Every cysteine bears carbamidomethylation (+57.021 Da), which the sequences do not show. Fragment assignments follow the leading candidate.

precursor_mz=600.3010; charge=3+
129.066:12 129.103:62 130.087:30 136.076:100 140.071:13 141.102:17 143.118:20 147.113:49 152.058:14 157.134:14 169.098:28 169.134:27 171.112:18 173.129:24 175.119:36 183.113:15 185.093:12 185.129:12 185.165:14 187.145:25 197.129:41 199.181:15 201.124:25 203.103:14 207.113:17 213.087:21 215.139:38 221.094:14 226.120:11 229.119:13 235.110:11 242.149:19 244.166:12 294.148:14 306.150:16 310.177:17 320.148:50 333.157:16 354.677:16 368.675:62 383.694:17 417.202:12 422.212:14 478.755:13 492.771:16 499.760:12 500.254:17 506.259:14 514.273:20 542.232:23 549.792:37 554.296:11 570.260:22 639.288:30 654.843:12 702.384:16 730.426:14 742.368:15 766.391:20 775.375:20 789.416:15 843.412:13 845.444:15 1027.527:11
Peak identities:
  129.103 y1-H2O
  130.087 y1-NH3
  147.113 y1
  226.120 int GAP
  294.148 y2
  320.148 b6++
  368.675 b7++
  383.694 y6++
  417.202 b8++
  506.259 y4-CH4SO
  542.232 b5
  570.260 y4
  639.288 b6
  702.384 y6-CH4SO
  789.416 y7-CH4SO
What it could be:
1. FEHGAPPPLSPVFEM(ox)K, probability 99%
Chemical formula: C84H123N19O23S
Monoisotopic mass: 1797.8760 Da
Mass error: +2.9 ppm
Matched intensity: 31%
Cleavages seen: 8 of 15
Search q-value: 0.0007
Observed mass: 1797.881 Da
Residues the ladder does not order: F1-A5, L9-S10, P11-V12, F13-E14

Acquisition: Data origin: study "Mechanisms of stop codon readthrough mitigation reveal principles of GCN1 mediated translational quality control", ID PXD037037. Species in the dataset: Caenorhabditis elegans and Homo sapiens. Digest: trypsin. Instrument: Q Exactive HF (fragmentation by HCD).